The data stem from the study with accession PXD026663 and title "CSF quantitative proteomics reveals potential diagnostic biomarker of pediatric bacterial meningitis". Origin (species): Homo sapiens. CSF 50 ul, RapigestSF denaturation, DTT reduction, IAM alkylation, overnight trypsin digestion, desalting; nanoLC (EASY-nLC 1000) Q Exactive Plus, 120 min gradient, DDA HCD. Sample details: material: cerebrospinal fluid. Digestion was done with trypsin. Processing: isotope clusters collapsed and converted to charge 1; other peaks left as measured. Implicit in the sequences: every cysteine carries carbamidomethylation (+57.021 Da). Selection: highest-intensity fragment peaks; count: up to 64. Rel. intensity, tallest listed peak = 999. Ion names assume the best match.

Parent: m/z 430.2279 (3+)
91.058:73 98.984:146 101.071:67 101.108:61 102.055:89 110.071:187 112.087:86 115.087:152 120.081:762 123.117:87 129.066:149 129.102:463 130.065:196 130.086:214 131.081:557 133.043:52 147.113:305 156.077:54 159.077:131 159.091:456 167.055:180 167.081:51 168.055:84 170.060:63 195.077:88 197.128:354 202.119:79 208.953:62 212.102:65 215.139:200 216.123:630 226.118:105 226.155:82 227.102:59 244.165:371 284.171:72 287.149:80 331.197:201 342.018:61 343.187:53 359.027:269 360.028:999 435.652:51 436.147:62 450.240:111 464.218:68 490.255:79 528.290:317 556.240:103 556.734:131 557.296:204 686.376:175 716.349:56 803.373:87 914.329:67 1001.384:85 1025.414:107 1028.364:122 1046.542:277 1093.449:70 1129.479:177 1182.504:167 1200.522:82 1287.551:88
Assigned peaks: y1 147.113, y2 244.165, y3 331.197, y5 557.296, y7^2 450.240, y8 1046.542, y1-H2O 129.102, y1-NH3 130.086, y2-H2O 226.155, b4-H2O 528.290, a1 102.055, a2 215.139, internal-FRW 490.255, imm. K 101.108, imm. R-NH3 112.087, imm. F 120.081, imm. W 159.091
Assignment: EIFRWPESPK, probability 99%
Modified residues: none; Molecular formula: C61H89N15O16; Mass error: +0.5 ppm; Intensity explained: 38%; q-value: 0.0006; Observed mass: 1287.662 Da; Order taken from the database: E1-I2, R4-W5, P6-E7